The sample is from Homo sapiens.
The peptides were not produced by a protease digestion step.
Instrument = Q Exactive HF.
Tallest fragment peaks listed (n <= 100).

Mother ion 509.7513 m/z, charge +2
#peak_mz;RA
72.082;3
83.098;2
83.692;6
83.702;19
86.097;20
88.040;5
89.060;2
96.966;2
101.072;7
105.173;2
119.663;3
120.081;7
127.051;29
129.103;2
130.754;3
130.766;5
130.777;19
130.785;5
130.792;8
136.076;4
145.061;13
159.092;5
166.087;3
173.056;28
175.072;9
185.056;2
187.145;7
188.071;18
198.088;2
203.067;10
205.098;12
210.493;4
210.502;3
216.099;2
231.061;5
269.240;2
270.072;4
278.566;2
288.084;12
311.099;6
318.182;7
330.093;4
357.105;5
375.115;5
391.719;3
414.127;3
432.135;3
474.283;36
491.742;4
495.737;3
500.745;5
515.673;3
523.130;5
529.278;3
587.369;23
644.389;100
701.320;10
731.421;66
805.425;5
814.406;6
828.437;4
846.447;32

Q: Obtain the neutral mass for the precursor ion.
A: Subtract 1.00728 from the m/z and multiply the result by 2: 1017.488 Da.

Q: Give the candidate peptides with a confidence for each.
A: GDDSGIRLW, probability 0.99

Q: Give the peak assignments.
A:
y(1)	205.10
y(2)	318.18
y(3)	474.28
y(4)	587.37
y(5)	644.39
y(6)	731.42
y(7)	846.45
b(2)	173.06
b(3)	288.08
b(4)	375.12
b(5)	432.14
b(7)	701.32
b(8)	814.41
y(7)-H2O	828.44
b(3)-H2O	270.07
b(4)-H2O	357.11
b(5)-H2O	414.13
a(2)	145.06
p-H2O++	500.75
DS-CO internal	175.07
DS-H2O internal	185.06
DS internal	203.07
DD internal	231.06
imm. L/I	86.10
imm. D	88.04
imm. W	159.09